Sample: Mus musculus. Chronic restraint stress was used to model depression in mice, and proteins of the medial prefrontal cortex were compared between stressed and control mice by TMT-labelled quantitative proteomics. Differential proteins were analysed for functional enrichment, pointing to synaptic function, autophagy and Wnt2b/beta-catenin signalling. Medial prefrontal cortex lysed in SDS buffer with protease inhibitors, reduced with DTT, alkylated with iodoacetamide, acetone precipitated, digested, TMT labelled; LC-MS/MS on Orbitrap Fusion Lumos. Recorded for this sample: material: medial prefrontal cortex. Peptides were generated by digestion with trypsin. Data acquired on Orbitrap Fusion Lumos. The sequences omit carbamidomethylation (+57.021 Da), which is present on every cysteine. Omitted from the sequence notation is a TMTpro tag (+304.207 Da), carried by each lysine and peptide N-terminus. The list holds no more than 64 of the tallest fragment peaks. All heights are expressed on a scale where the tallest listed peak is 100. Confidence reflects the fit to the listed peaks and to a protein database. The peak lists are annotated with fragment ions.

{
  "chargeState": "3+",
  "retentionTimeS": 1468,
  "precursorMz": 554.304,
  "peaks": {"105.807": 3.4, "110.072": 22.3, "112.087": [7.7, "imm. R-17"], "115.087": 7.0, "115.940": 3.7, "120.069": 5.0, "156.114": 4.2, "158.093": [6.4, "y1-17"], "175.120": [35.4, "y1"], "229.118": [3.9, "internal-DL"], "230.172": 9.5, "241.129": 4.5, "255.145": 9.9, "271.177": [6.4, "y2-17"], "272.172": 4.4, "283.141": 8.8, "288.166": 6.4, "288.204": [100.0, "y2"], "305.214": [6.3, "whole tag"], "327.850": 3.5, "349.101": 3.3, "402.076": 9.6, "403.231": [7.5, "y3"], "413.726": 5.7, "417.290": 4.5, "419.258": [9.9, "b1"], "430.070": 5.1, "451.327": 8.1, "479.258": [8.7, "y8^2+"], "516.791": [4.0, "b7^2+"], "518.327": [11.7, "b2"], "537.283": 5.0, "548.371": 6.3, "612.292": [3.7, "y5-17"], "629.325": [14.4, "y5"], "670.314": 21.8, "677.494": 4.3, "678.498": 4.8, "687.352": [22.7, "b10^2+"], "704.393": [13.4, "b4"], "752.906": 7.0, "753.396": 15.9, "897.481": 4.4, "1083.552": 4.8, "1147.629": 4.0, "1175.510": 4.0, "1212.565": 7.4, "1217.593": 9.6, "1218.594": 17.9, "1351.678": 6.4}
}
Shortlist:
  NVADATRPEDLR, 99%
Molecular formula: C63[13C]7H118N20[15N]2O24
Calculated monoisotopic mass: 1659.8865 Da
Share of listed intensity explained: 51%
Cleavages seen: 7 of 11
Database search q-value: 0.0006
Protein: Serine and arginine-rich splicing factor 12 (Srsf12, A3KG57)
Protein positions: 16-27
Organism: Mus musculus
Order taken from the database: A3-D4, A5-R7, P8-E9